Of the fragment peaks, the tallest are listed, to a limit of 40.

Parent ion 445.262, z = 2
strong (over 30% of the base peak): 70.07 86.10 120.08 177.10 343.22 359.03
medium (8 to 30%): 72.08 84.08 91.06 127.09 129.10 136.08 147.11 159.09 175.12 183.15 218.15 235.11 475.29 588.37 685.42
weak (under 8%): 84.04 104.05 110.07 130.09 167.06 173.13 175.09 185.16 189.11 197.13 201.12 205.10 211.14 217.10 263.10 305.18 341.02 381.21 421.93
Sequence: GFPLGLSAK
Match confidence: 0.99
Mods: none | Monoisotopic mass: 888.5069 Da | Bonds covered: 6 of 8 | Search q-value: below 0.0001 | Precursor neutral mass: 888.509 Da | Order taken from the database: G1-F2, G5-L6
Matched peaks: imm F at 120.08 | imm L/I at 86.10 | imm P at 70.07 | a2+ at 177.10 | y7++ at 343.22 | y1-H2O+ at 129.10 | imm K-NH3 at 84.08 | y5+ at 475.29 | internal-PL-CO at 183.15 | y7+ at 685.42 | y1+ at 147.11 | y6+ at 588.37 | y2+ at 218.15 | y1-NH3+ at 130.09 | internal-PL at 211.14 | b2+ at 205.10 | y3+ at 305.18 | y2-NH3+ at 201.12

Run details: Species listed for the study: Homo sapiens and Mus musculus. Peptides were generated by digestion with trypsin. Run on Q Exactive.